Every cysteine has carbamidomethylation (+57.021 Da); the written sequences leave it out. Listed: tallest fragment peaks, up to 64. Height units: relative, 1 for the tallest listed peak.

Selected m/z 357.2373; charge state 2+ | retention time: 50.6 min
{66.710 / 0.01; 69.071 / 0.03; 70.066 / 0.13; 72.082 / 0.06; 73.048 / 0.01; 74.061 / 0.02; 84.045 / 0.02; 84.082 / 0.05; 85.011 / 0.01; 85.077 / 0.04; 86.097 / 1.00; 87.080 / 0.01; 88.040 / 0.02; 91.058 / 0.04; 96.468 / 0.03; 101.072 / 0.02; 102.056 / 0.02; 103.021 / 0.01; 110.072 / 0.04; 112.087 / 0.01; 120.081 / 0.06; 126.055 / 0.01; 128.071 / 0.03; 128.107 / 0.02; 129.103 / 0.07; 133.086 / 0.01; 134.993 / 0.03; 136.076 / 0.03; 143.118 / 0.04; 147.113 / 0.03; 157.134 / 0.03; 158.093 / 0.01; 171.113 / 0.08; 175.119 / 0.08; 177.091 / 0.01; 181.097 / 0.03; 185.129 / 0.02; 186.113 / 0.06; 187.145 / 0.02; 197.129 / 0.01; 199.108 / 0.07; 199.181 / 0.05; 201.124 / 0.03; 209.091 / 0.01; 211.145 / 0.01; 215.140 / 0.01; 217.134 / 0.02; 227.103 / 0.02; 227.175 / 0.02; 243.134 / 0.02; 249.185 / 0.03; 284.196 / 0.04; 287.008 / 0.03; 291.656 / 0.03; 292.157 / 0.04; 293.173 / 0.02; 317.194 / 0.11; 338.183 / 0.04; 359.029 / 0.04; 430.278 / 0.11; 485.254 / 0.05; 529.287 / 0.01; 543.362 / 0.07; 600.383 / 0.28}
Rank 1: IGLIAAR
Conf.: 0.90
Not ruled out: none
Formula: C32H60N10O8; Theoretical neutral mass: 712.4596 Da; Precursor error: +0.7 ppm; Matched intensity: 56%; Bonds covered: 5 of 6; Order not shown by the fragments: none
Peaks accounted for: 175.119 = y1 | 317.194 = y3 | 430.278 = y4 | 543.362 = y5 | 600.383 = y6 | 171.113 = b2 | 284.196 = b3 | 158.093 = y1-17 | 143.118 = a2 | 157.134 = int(IA-28) | 185.129 = int(IA) | 199.181 = int(LI-28) | 227.175 = int(LI) | 86.097 = immonium L/I | 112.087 = immonium R-17

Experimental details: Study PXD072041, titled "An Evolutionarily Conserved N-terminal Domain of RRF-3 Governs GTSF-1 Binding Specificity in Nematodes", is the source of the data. The study covers Caenorhabditis briggsae and Pristionchus pacificus. Sample details: material: whole animals (gravid adults); genotype: wild type; treatment: IgG control (rabbit IgG); time: adult; extract: immunoprecipitation. The digesting enzyme was trypsin. The mass spectrometer used was Q Exactive Plus, with HCD as the fragmentation method.